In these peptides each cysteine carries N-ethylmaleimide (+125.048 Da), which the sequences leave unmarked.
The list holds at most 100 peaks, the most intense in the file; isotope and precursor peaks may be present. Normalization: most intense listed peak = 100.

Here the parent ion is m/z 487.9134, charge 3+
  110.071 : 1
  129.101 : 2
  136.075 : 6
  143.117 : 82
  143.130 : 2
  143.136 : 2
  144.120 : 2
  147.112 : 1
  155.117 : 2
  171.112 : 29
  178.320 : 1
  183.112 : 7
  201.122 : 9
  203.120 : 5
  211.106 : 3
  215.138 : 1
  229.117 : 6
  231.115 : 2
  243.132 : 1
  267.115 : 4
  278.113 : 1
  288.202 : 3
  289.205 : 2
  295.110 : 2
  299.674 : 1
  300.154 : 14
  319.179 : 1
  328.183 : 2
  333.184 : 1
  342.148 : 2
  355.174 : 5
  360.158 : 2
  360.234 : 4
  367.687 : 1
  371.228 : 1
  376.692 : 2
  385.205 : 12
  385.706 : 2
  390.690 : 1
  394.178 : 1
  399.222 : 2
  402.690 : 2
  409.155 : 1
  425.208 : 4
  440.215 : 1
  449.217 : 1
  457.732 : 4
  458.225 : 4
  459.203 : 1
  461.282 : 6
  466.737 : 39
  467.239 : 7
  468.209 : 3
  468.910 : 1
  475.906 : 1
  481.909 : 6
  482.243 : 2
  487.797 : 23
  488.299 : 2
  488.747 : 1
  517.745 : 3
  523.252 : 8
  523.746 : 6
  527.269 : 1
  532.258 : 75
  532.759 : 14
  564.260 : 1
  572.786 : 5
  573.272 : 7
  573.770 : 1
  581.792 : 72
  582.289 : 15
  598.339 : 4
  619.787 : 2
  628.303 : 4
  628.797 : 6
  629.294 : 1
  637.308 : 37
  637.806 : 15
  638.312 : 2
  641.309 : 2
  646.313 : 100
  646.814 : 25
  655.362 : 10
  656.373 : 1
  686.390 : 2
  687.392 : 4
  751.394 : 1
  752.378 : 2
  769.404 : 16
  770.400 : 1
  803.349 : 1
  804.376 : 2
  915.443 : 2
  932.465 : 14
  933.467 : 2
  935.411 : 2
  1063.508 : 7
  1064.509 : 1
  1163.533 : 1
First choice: GLEVMYNGHTGRK
Confidence in the match: 0.99
Mods: none
Calculated monoisotopic mass: 1460.7194 Da
Error: -0.7 ppm
Intensity explained: 88%
Cleavages seen: 10 of 12
Fragment assignments: 147.112 (y1) | 360.234 (y3) | 461.282 (y4) | 598.339 (y5) | 299.674 (y5^2+) | 655.362 (y6) | 328.183 (y6^2+) | 769.404 (y7) | 385.205 (y7^2+) | 932.465 (y8) | 466.737 (y8^2+) | 1063.508 (y9) | 532.258 (y9^2+) | 581.792 (y10^2+) | 646.313 (y11^2+) | 171.112 (b2) | 300.154 (b3) | 399.222 (b4) | 129.101 (y1-H2O) | 319.179 (y6-H2O^2+) | 751.394 (y7-H2O) | 752.378 (y7-NH3) | 376.692 (y7-NH3^2+) | 915.443 (y8-NH3) | 457.732 (y8-H2O^2+) | 458.225 (y8-NH3^2+) | 523.252 (y9-H2O^2+) | 523.746 (y9-NH3^2+) | 572.786 (y10-H2O^2+) | 573.272 (y10-NH3^2+) | 637.308 (y11-H2O^2+) | 143.117 (a2) | 371.228 (a4) | 481.909 (p-H2O^3+) | 201.122 (int. EV-CO) | 203.120 (int. VM-CO) | 211.106 (int. EV-H2O) | 215.138 (int. LE-CO) | 229.117 (int. EV) | 231.115 (int. VM) | 243.132 (int. LE) | 267.115 (int. MY-CO) | 278.113 (int. YN) | 295.110 (int. MY) | 342.148 (int. EVM-H2O) | 360.158 (int. EVM) | 394.178 (int. VMY) | 409.155 (int. MYN) | 110.071 (immonium H) | 136.075 (immonium Y) | 144.120 (a2 iso1) | 385.706 (y7^2+ iso1) | 467.239 (y8^2+ iso1) | 482.243 (p-H2O^3+ iso1) | 532.759 (y9^2+ iso1) | 573.770 (y10-NH3^2+ iso1) | 582.289 (y10^2+ iso1) | 637.806 (y11-H2O^2+ iso1) | 638.312 (y11-H2O^2+ iso2) | 646.814 (y11^2+ iso1) | 770.400 (y7 iso1) | 933.467 (y8 iso1) | 1064.509 (y9 iso1)

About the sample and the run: The study covers Yarrowia lipolytica and Rhodotorula toruloides. Experimental condition: strain: IFO0880; material: cells; method: label-free data-dependent acquisition, Orbitrap Fusion Lumos. The peptides come from proteins digested with trypsin. Method used for fragmentation: HCD.